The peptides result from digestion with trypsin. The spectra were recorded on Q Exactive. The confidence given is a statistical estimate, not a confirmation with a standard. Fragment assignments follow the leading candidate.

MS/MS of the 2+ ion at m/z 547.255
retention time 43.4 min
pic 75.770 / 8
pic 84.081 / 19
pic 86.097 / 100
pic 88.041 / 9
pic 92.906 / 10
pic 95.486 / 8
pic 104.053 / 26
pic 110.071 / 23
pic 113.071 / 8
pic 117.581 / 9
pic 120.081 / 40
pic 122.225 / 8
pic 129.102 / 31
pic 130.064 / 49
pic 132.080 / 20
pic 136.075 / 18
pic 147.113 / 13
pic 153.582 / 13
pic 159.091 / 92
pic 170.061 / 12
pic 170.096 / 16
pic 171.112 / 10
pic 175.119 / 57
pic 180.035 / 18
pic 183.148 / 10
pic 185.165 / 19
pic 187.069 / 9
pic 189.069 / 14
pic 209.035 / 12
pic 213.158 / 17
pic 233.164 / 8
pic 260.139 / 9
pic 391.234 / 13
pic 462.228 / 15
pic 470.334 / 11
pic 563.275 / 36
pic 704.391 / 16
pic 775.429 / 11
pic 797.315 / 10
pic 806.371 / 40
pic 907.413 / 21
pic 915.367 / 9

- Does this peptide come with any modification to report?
  No, nothing to report.

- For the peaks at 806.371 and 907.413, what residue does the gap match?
  The separation is 101.042, consistent with threonine (T) at residue mass 101.048.

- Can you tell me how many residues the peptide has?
  Length: 9 residues.

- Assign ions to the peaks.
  {"175.119": "y1 +R", "462.228": "y4 +TAD", "563.275": "y5 +T", "806.371": "y7 +GW", "907.413": "y8 +T", "260.139": "a2", "159.091": "immonium W"}

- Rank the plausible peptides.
  WTGWTTADR (confidence 99%)

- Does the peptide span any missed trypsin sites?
  No, none.